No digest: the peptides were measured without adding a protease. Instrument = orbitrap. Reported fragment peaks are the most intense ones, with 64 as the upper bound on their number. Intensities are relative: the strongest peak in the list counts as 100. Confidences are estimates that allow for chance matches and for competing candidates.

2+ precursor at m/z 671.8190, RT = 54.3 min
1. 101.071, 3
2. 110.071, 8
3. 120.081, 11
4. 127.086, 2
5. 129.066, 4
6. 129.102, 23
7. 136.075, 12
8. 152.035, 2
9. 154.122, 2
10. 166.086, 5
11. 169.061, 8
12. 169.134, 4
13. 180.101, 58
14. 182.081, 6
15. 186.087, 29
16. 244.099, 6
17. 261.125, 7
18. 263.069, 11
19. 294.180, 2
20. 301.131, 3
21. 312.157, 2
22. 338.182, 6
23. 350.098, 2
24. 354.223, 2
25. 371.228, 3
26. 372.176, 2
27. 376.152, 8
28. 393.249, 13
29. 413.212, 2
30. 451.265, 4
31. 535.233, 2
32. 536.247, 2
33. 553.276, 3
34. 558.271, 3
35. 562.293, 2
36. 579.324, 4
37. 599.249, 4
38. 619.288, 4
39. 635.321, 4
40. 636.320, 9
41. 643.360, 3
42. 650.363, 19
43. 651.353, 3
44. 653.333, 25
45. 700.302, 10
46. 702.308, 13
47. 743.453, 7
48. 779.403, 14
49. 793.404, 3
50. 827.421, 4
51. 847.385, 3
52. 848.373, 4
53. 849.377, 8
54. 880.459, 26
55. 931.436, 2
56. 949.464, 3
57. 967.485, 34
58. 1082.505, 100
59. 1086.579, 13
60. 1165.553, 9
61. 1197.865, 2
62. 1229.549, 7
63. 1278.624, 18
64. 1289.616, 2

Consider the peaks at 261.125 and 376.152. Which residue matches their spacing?
With a residue mass of 115.027, aspartate (D) matches the gap of 115.027.

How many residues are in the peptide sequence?
11 residues.

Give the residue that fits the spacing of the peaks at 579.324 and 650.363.
Measured gap 71.039 versus residue mass 71.037: a match to alanine (A).

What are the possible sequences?
1) IM[Oxidation]DSTEAQLRY (99%)

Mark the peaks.
101.071 -> imm. Q | 136.075 -> imm. Y | 182.081 -> y1 | 261.125 -> b2 | 263.069 -> int M[Oxidation]D | 312.157 -> b3-CH4SO | 338.182 -> y2 | 376.152 -> b3 | 451.265 -> y3 | 562.293 -> y4-NH3 | 579.324 -> y4 | 650.363 -> y5 | 779.403 -> y6 | 880.459 -> y7 | 949.464 -> y8-H2O | 967.485 -> y8 | 1082.505 -> y9 | 1165.553 -> y10-CH4SO | 1229.549 -> y10

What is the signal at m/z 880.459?
You are looking at y7 at m/z 880.459, which corresponds to the last 7 residues (TEAQLRY), charge 1+.